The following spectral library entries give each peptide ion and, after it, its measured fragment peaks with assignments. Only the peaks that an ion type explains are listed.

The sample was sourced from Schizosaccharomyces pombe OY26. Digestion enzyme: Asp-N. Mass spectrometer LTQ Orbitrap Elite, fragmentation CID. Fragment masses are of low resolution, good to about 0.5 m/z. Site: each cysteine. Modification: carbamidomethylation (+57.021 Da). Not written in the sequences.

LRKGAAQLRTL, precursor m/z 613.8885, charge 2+
253.09 [16] b2-NH3+
270.08 [6] b2+
398.21 [4] b3+
485.29 [4] y4-NH3+
498.04 [21] b9++
526.51 [19] b5+
557.44 [100] y10++
701.41 [7] y6+
725.44 [6] b7+
772.44 [4] y7+
829.48 [17] y8+
830.46 [8] y8+ isotope
838.51 [5] b8+
957.53 [20] y9+
958.50 [11] y9+ isotope
How sure: very high, 99%

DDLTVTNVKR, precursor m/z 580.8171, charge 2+
175.01 [5] y1+
230.94 [6] b2+
303.17 [8] y2+
344.09 [10] b3+
358.66 [13] y6++
402.36 [6] y3+
409.37 [38] y7++
427.13 [39] b4-H2O+
445.22 [19] b4+
446.12 [5] b4+ isotope
456.93 [20] y8-H2O++
465.97 [67] y8++
516.29 [25] y4+
517.27 [4] y4+ isotope
523.24 [26] y9++
526.21 [18] b5-H2O+
599.30 [3] y5-H2O+
600.33 [8] y5-NH3+
617.34 [100] y5+
618.36 [26] y5+ isotope
645.29 [4] b6+
698.35 [5] y6-H2O+
699.36 [5] y6-NH3+
716.44 [75] y6+
717.43 [23] y6+ isotope
799.39 [5] y7-H2O+
817.52 [51] y7+
818.51 [17] y7+ isotope
840.37 [3] b8-H2O+
858.48 [4] b8+
How sure: very high, 99%

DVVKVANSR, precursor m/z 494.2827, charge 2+
187.07 [22] a2+
215.06 [16] b2+
314.17 [7] b3+
337.80 [19] y6++
387.41 [33] y7++
436.80 [14] y8++
447.28 [61] y4+
448.24 [12] y4+ isotope
523.34 [5] b5-H2O+
541.38 [10] b5+
542.35 [3] b5+ isotope
546.36 [100] y5+
547.31 [26] y5+ isotope
674.43 [43] y6+
675.42 [15] y6+ isotope
756.58 [3] y7-NH3+
773.52 [13] y7+
774.49 [6] y7+ isotope
How sure: very high, 99%

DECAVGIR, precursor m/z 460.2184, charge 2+
175.03 [15] y1+
217.03 [13] a2+
245.06 [26] b2+
288.14 [7] y2+
338.24 [38] y6++
345.21 [100] y3+
402.69 [6] y7++
405.13 [35] b3+
406.08 [8] b3+ isotope
476.20 [20] b4+
515.42 [62] y5+
516.40 [18] y5+ isotope
575.23 [40] b5+
675.35 [68] y6+
676.35 [17] y6+ isotope
745.32 [7] b7+
How sure: very high, 99%